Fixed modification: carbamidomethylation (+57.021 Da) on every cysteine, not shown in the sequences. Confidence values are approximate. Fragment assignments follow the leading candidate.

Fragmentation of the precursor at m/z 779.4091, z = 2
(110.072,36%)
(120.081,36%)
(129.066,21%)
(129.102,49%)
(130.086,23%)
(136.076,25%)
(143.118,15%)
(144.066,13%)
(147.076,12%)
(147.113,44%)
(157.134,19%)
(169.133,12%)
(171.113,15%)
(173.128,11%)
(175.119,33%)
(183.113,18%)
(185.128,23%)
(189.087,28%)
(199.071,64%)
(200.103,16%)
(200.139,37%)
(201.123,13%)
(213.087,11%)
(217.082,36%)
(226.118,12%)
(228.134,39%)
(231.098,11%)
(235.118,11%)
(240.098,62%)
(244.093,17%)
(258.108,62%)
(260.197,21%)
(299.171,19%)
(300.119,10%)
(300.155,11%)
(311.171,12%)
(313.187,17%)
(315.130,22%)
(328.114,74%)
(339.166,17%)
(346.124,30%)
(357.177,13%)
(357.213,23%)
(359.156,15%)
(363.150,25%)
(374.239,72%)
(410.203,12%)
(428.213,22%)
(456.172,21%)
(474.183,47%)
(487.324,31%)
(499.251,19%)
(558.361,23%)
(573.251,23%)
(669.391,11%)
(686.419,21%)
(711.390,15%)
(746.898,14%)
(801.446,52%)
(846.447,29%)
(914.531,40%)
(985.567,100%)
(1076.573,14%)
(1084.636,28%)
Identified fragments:
y1+ +K	147.113
y2+ +I	260.197
y3+ +N	374.239
y4+ +I	487.324
y5+ +A	558.361
y6+ +Q	686.419
y7+ +D	801.446
y8+ +L	914.531
y9+ +A	985.567
y10+ +V	1084.636
b2+ +DT	217.082
b3+ +E	346.124
b4+ +Q	474.183
b5+ +V	573.251
y1-H2O+	129.102
y1-NH3+	130.086
y3-NH3+	357.213
y6-NH3+	669.391
b2-H2O+	199.071
b3-H2O+	328.114
b4-H2O+	456.172
a2+	189.087
int(VA-CO)	143.118
int(AL-CO)	157.134
int(VA)	171.113
int(AL)	185.128
int(QA)	200.103
int(QV-CO)	200.139
int(TE-H2O)	213.087
int(QV)	228.134
int(TE)	231.098
int(EQ-H2O)	240.098
int(DQ)	244.093
int(EQ)	258.108
int(QVA)	299.171
int(ALD)	300.155
int(QAI)	313.187
int(DQA)	315.130
int(EQV-H2O)	339.166
int(EQV)	357.177
int(TEQ)	359.156
int(EQVA)	428.213
Sequence: DTEQVALDQAINIK
Probability correct: 99%
PTMs: none
Formula: C66H112N18O25
Precursor mass error: -0.6 ppm
Share of listed intensity explained: 77%
Backbone bonds with an ion: 12 of 13
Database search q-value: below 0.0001
Source protein: Phosphomethylpyrimidine synthase (thiC, B6EGV1)
Residues: 600-613
Taxon: Aliivibrio salmonicida
Neutral mass: 1556.804 Da
Order not fixed by the main ion series: D1-T2

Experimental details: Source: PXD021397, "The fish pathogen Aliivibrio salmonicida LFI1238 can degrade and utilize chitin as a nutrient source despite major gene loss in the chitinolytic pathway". Biological source: Aliivibrio salmonicida LFI1238. Conditions of this sample: strain: LFI1238; medium: minimal medium with 1% beta-chitin as sole carbon source; time: mid-exponential phase. The protease here was trypsin. Instrument and fragmentation method: Q Exactive, HCD.